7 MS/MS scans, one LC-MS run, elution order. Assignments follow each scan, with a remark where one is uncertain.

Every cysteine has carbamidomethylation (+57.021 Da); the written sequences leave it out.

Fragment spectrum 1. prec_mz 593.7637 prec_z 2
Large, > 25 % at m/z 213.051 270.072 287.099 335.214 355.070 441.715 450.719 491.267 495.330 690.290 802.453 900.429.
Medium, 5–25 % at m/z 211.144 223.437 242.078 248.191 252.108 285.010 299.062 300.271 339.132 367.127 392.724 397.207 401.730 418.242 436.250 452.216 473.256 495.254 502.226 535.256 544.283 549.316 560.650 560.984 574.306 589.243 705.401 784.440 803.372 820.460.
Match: GNDPLTSS[Phospho]PGR[Label:13C(6)]
Est. probability: 0.80
Next best: GNDPLTS[Phospho]SPGR[Label:13C(6)] (0.20)
Positional isomers that this scan does not fully resolve.
Peak annotations (top candidate): 211.144: PL internal | 270.072: b3-NH3 | 287.099: b3 | 335.214: y3 | 367.127: b4-NH3 | 401.730: y8-H3PO4++ | 441.715: y8-H2O++ | 450.719: y8++ | 491.267: y5-H3PO4 | 589.243: y5 | 690.290: y6 | 705.401: y7-H3PO4 | 802.453: y8-H3PO4 | 803.372: y7 | 900.429: y8

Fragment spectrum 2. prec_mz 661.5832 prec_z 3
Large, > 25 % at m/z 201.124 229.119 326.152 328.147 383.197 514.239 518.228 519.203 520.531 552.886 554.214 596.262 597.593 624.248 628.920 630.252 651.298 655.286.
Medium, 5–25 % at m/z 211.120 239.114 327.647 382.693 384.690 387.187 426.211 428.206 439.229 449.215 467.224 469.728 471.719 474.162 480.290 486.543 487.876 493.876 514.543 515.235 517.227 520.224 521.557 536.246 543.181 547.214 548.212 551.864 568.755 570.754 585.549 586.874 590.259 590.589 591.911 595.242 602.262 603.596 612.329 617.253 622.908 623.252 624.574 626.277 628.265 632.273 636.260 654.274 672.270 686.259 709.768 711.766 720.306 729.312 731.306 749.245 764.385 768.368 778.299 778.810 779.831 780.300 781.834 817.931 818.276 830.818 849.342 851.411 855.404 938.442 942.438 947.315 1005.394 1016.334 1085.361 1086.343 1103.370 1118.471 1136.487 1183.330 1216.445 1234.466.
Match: DLTHS[Phospho]DS[Phospho]ESSLHMSDR[Label:13C(6)]
Est. probability: 0.99
Next best: n/a
Molecular formula: C65[13C]6H115N23O37P2S; Precursor error: +2.8 ppm; Bond coverage: 10 of 15; Order not fixed by the main ion series: D1-L2, S5-D6, S7-E8, S14-R16
Peak annotations: 201.124: a2 | 229.119: b2 | 326.152: y5++ | 382.693: y6++ | 383.197: y3 | 426.211: y7++ | 439.229: a4 | 449.215: b4-H2O | 467.224: b4 | 469.728: y8++ | 474.162: b8-H3PO4++ | 514.239: y4 | 536.246: b5-H3PO4 | 551.864: y13+++ | 568.755: y10-H3PO4++ | 626.277: y11-H3PO4++ | 628.920: p-H3PO4+++ | 651.298: y5 | 686.259: b12-H3PO4++ | 709.768: y12-H3PO4++ | 749.245: b6 | 764.385: y6 | 778.299: y13-H3PO4++ | 818.276: b7-H3PO4 | 851.411: y7 | 938.442: y8 | 947.315: b8-H3PO4 | 1234.466: y10

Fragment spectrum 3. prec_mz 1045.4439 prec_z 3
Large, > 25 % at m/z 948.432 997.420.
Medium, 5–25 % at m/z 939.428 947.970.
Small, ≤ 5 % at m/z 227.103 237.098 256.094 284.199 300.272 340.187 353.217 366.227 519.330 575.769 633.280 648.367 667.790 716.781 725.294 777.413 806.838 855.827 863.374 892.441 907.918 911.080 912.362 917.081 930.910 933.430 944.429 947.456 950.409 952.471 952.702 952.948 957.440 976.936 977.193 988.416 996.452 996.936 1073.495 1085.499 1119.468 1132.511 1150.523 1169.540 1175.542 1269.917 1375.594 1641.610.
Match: GTEPSTDGETSEAESNYSVSEHHDT[Phospho]ILR[Label:13C(6)]
Est. probability: 0.10
Next best: GTEPSTDGETSEAESNYSVS[Phospho]EHHDTILR[Label:13C(6)] (0.10); GTEPS[Phospho]TDGETSEAESNYSVSEHHDTILR[Label:13C(6)] (0.10); GTEPSTDGETSEAESNYS[Phospho]VSEHHDTILR[Label:13C(6)] (0.05)
Positional isomers that this scan does not fully resolve.
Peak annotations (top candidate): 863.374: y14-H2O++ | 1175.542: y9-H2O | 1375.594: y24++

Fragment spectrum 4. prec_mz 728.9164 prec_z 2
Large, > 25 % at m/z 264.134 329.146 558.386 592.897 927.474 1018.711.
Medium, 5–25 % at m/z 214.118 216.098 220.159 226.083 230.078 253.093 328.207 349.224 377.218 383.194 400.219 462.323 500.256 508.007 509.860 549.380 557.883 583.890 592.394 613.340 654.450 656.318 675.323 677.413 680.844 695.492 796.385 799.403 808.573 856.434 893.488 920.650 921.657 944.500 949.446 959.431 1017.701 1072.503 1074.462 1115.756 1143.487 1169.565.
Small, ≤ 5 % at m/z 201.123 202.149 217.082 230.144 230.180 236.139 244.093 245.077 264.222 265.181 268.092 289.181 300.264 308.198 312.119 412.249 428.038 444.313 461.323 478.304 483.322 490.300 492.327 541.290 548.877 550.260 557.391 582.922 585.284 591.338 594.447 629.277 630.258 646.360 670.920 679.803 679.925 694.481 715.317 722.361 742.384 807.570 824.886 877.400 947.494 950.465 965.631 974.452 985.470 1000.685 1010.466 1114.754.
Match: SSS[Phospho]PPILTK[Label:2H(4)]PTLK[Label:2H(4)]
Est. probability: 0.95
Next best: n/a
Molecular formula: C62H102[2H]8N15O22P; Precursor error: -0.5 ppm; Bond coverage: 8 of 12; Order not fixed by the main ion series: S1-S3, P10-T11, L12-K13
Peak annotations: 244.093: b3-H3PO4 | 264.222: y2 | 308.198: PPI internal | 444.313: y4-H2O | 462.323: y4 | 509.860: y9++ | 549.380: y10-H2O++ | 558.386: y10++ | 592.897: y11-H3PO4++ | 594.447: y5 | 654.450: PPILTK[Label:2H(4)] internal | 679.925: p-H3PO4++ | 695.492: y6 | 808.573: y7 | 921.657: y8 | 1018.711: y9 | 1115.756: y10

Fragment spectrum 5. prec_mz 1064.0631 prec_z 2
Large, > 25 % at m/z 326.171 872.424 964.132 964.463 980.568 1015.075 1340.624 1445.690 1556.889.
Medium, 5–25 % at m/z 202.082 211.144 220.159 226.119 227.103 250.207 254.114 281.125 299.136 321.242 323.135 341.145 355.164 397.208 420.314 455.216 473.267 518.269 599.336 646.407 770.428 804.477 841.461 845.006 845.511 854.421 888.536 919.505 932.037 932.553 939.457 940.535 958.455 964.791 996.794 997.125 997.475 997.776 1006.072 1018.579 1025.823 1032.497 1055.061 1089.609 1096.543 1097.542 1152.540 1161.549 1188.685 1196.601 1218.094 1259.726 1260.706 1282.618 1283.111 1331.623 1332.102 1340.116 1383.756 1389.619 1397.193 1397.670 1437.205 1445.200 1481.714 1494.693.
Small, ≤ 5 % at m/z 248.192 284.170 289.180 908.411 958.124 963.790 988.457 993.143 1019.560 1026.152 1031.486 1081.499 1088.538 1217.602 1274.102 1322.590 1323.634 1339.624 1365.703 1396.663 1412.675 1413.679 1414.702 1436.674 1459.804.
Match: S[Phospho]PSSK[Label:2H(4)]PSLAVAVDSAPEVAVK[Label:2H(4)]
Est. probability: 0.99
Next best: n/a
Molecular formula: C89H144[2H]8N23O34P; Precursor error: +0.2 ppm; Bond coverage: 16 of 20; Order not fixed by the main ion series: S7-L8, S14-A15, P16-E17, V20-K21
Peak annotations: 220.159: SK[Label:2H(4)] internal | 227.103: PE internal | 250.207: y2 | 254.114: b3-H3PO4 | 321.242: y3 | 326.171: PEV internal | 341.145: b4-H3PO4 | 397.208: APEV internal | 420.314: y4 | 473.267: b5-H3PO4 | 646.407: y6 | 770.428: b8-H3PO4 | 804.477: y8 | 841.461: b9-H3PO4 | 845.006: y17++ | 845.511: y17++ isotope | 854.421: b17++ | 888.536: y18++ | 919.505: y9 | 932.037: y19++ | 939.457: b9 | 940.535: b10-H3PO4 | 980.568: y20++ | 1015.075: p-H3PO4++ | 1018.579: y10 | 1055.061: p-H2O++ | 1089.609: y11 | 1188.685: y12 | 1259.726: y13 | 1323.634: b13 | 1383.756: b15-H3PO4 | 1459.804: y15 | 1481.714: b15 | 1556.889: y16

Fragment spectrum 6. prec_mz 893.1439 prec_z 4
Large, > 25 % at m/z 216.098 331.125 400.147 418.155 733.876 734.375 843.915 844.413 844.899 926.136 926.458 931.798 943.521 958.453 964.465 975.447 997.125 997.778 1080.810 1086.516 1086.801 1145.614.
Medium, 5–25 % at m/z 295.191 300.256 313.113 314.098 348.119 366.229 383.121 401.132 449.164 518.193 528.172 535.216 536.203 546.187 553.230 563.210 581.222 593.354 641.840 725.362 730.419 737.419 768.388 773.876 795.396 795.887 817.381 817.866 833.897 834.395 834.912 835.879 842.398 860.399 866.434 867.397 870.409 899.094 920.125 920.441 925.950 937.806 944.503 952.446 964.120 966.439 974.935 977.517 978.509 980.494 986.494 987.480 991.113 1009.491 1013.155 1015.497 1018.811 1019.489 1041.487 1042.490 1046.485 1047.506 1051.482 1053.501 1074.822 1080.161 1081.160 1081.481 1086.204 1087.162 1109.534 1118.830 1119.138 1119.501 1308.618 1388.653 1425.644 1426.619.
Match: SQDSYPVS[Phospho]PR[Label:13C(6)]PFSSPSMS[Phospho]PSHGMNIHNLASGK[Label:2H(4)]
Est. probability: 0.50
Next best: SQDSYPVSPR[Label:13C(6)]PFSS[Phospho]PSMS[Phospho]PSHGMNIHNLASGK[Label:2H(4)] (0.35); SQDSYPVSPR[Label:13C(6)]PFS[Phospho]SPSMS[Phospho]PSHGMNIHNLASGK[Label:2H(4)] (0.05)
Positional isomers that this scan does not fully resolve.
Peak annotations (top candidate): 216.098: b2 | 295.191: y3 | 313.113: b3-H2O | 314.098: b3-NH3 | 331.125: b3 | 366.229: y4 | 400.147: b4-H2O | 401.132: b4-NH3 | 418.155: b4 | 553.230: a5 | 563.210: b5-H2O | 581.222: b5 | 593.354: y6 | 641.840: y12++ | 725.362: y14-NH3++ | 730.419: y7 | 733.876: y14++ | 734.375: y14++ isotope | 768.388: y15-H3PO4++ | 817.381: y15++ | 833.897: y16-H3PO4++ | 834.395: y16-H3PO4++ isotope | 925.950: y18-H3PO4++ | 966.439: y18-NH3++ | 974.935: y18++ | 997.125: y27+++ | 1051.482: y28+++ | 1086.516: y21-H3PO4++ | 1118.830: y30+++ | 1145.614: y11

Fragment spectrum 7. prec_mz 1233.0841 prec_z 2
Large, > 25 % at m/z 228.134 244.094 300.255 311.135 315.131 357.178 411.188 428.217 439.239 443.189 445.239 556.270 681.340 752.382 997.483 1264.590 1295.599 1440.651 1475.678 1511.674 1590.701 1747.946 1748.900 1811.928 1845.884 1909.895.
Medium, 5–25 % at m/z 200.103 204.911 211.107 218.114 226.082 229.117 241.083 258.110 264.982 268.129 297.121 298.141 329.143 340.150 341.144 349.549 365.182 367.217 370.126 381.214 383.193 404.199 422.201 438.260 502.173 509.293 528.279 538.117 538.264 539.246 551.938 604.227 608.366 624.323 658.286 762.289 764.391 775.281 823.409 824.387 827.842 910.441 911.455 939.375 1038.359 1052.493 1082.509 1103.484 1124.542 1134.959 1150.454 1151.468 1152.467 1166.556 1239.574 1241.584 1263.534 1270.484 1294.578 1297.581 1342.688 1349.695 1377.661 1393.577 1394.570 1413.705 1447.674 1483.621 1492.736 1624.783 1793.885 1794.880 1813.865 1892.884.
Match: LNEAQPSTIATSM[Oxidation]R[Label:13C(6)]DS[Phospho]LIDSLT
Est. probability: 0.60
Next best: LNEAQPSTIATS[Phospho]M[Oxidation]R[Label:13C(6)]DSLIDSLT (0.15); LNEAQPSTIAT[Phospho]SM[Oxidation]R[Label:13C(6)]DSLIDSLT (0.05); LNEAQPSTIATSM[Oxidation]R[Label:13C(6)]DSLIDS[Phospho]LT (0.05)
Positional isomers that this scan does not fully resolve.
Peak annotations (top candidate): 211.107: b2-NH3 | 228.134: b2 | 297.121: NEA-H2O internal | 311.135: EAQ-H2O internal | 315.131: NEA internal | 329.143: EAQ internal | 340.150: b3-NH3 | 357.178: b3 | 411.188: b4-NH3 | 428.217: b4 | 443.189: NEAQ internal | 528.279: a5 | 538.264: b5-H2O | 539.246: b5-NH3 | 556.270: b5 | 823.409: b8-H2O | 824.387: b8-NH3 | 910.441: b17-H3PO4++ | 1342.688: y12-H3PO4 | 1413.705: y13-H3PO4 | 1440.651: y12 | 1447.674: y13-CH4SO | 1511.674: y13 | 1624.783: y14 | 1811.928: y17-H3PO4 | 1892.884: y17-NH3 | 1909.895: y17

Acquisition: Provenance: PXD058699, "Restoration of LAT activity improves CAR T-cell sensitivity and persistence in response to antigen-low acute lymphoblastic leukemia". Material from Homo sapiens was analysed. Sample details: strain: Jurkat (CD22BBz CAR clone) co-incubated with NALM6; material: cells; time: 15 min co-incubation; extract: phosphopeptides (TiO2 and Fe-NTA enrichment); fraction: high pH fraction 5. Cleavage enzyme: trypsin. Acquisition details: instrument Q Exactive HF-X, fragmentation HCD.